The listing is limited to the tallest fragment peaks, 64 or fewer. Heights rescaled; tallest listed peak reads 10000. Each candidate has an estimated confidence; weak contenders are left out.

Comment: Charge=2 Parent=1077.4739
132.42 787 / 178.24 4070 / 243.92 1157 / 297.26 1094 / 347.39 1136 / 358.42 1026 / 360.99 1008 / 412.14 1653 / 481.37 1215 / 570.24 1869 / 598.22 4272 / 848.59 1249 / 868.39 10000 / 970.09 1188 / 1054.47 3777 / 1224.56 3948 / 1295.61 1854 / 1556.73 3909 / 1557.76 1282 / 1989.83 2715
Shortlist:
1. [Gln->pyro-Glu]-QQDGWGGFAGLWPDSHEQR: 0.90
Theoretical neutral mass: 2152.9351 Da; Precursor error: -0.9 ppm; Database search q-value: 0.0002; Protein match: Protein Gawky isoform X1 (LOC113492080, A0A7E5VA61); Protein positions: 1277-1295; Protein's organism: Trichoplusia ni; Observed mass: 2152.933 Da; Order taken from the database: Q1-G4, G6-F8, G10-L11, P13-R19
Labelled peaks: y7 (868.39) | y8 (1054.47) | y10 (1224.56) | y11 (1295.61) | y14 (1556.73) | b4 (412.14) | b5 (598.22)

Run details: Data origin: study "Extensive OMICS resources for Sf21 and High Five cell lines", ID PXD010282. Organisms in this study: Spodoptera frugiperda and Trichoplusia ni. The sample: strain: High Five; material: cells; extract: tryptic peptides, high pH reversed-phase prefractionated; method: MaxQuant Andromeda peak list, HCD FTMS. Digested with trypsin. Note that fragments of known charge are reported as if singly charged.